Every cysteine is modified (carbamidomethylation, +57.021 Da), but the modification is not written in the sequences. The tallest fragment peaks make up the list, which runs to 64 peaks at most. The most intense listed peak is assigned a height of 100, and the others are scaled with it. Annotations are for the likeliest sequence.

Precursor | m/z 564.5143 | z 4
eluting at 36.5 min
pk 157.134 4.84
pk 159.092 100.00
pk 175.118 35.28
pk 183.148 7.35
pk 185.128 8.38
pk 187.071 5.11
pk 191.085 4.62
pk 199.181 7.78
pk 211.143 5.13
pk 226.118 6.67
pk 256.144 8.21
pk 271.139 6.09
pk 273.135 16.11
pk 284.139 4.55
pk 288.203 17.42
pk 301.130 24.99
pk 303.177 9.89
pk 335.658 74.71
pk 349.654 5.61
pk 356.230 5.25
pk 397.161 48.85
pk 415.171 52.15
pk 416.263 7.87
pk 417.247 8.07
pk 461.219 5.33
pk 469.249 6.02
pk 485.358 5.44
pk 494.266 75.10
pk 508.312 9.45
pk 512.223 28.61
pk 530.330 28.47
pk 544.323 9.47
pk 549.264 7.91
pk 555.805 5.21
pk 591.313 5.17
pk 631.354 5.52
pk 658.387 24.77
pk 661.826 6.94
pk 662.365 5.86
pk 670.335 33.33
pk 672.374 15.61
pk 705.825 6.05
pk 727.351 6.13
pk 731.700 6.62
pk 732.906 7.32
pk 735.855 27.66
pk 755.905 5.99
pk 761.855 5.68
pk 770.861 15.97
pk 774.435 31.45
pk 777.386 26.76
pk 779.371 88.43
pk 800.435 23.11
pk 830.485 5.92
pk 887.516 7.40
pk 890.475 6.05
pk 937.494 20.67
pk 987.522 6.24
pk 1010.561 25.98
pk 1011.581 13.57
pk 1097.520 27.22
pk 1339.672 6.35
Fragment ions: 159.092 Imm-W, 175.118 y1, 256.144 int(PW-CO), 273.135 a2, 284.139 int(PW), 301.130 b2, 303.177 y2, 349.654 b5++, 397.161 b3-H2O, 415.171 b3, 416.263 y3, 461.219 int(SMK(+114.04)), 469.249 y7++, 512.223 b4, 544.323 y4, 549.264 y8++, 661.826 y9-NH3++, 670.335 y9++, 672.374 y5, 735.855 y10++, 770.861 y11-NH3++, 779.371 y11++, 800.435 y6, 937.494 y7, 1097.520 y8, 1339.672 y9
Sequences that fit: {"HYNPWSMK(+114.04)CHQQQLQR": 0.99}
PTMs: a diglycine remnant of ubiquitin on K8; Molecular formula: C96H143N33O27S2; Calculated monoisotopic mass: 2254.0273 Da; Precursor error: +0.4 ppm; Bonds covered: 14 of 15; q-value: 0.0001; Protein's organism: Mus musculus; Neutral mass: 2254.028 Da; Order not fixed by the main ion series: H1-Y2

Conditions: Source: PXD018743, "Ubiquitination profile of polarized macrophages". Organism: Mus musculus. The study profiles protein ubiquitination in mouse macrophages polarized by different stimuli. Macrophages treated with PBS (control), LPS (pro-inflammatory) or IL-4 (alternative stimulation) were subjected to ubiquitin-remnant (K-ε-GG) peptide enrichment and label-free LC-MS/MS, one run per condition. Recorded for this sample: material: macrophages; treatment: vehicle (PBS); extract: K-ε-GG ubiquitin remnant peptide enrichment. The proteins had been digested by trypsin. These are HCD spectra acquired on Q Exactive.